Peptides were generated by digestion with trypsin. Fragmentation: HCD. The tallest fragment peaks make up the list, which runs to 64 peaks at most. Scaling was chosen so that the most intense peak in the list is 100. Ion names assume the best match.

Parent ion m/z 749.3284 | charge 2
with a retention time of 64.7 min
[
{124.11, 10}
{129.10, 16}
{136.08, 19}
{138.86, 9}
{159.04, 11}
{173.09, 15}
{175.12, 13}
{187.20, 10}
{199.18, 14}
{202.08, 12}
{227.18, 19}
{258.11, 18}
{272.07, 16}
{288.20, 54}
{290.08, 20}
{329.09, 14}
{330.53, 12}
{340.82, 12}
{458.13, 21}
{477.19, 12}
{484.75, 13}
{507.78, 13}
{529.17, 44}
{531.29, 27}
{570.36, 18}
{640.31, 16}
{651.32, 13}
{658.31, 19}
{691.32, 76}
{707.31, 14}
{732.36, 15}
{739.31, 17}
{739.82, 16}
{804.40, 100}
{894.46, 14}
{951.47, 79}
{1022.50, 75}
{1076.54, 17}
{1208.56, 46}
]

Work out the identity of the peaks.
y1: 175.12
GEA internal: 258.11
b2-18: 272.07
y2: 288.20
b2: 290.08
b3-18: 329.09
b4-18: 458.13
b5-18: 529.17
y5: 531.29
y6: 691.32
y7: 804.40
y8: 951.47
y9: 1022.50
y11: 1208.56

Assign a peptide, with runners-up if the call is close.
EC(+57.02)GEAFIC(+57.02)GADLR, high, 99%

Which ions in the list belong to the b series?
b2.

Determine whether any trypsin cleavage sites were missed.
No missed sites.